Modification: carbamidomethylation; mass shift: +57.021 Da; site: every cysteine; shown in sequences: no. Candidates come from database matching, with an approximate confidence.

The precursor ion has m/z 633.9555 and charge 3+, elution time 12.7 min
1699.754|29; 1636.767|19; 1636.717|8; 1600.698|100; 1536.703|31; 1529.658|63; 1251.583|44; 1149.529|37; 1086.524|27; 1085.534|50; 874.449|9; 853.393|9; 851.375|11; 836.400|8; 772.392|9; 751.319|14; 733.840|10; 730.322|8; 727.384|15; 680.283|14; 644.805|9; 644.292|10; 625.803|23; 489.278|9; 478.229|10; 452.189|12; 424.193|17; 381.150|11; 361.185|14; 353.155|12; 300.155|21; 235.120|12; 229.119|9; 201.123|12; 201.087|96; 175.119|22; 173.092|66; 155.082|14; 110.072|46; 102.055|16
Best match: AEVAAGDHPTDAEM[Oxidation]KGER (highly likely)
Calculated mass: 1898.8429 Da | Mass error: +1.0 ppm | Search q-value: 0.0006 | Precursor neutral mass: 1898.845 Da | Residues the ladder does not order: A1-E2, A5-H8, P9-D11, A12-M14, G16-E17
What each peak is: imm(E) 102.06, imm(H) 110.07, a2 173.09, y1 175.12, b2 201.09, internal EV-CO 201.12, internal EV 229.12, internal HP 235.12, b3 300.16, y3 361.19, internal AGDH 381.15, y4 489.28, y7-CH4SO 772.39, y7 836.40, y10 1149.53, y14 1529.66, y15-CH4SO 1536.70, y15 1600.70, y16 1699.75

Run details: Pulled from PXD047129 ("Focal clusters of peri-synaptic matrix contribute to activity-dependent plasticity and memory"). Sample: Mus musculus. Protein cleavage by trypsin. Data were collected on Q Exactive HF.